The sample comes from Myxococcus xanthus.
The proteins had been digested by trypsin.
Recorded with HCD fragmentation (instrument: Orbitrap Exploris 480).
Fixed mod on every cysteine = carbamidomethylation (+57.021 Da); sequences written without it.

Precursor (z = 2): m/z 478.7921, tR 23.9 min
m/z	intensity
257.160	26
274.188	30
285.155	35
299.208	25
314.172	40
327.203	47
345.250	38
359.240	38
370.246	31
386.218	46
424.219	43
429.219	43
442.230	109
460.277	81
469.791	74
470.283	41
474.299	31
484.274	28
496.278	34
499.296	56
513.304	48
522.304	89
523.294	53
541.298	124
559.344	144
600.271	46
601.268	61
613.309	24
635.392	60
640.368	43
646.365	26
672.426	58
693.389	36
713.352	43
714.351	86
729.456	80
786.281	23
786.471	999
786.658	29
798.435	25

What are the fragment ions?
345.25 (y3 +VVK); 460.28 (y4 +D); 559.34 (y5 +V); 672.43 (y6 +L); 729.46 (y7 +G); 786.47 (y8 +G); 285.16 (b4); 693.39 (b8-H2O); 257.16 (a4); 469.79 (precursor-H2O 2+); 470.28 (precursor-NH3 2+); 314.17 (internal VDV); 327.20 (internal GGLV)

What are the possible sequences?
GIGGLVDVVK
Confidence: 99%

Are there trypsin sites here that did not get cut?
None present.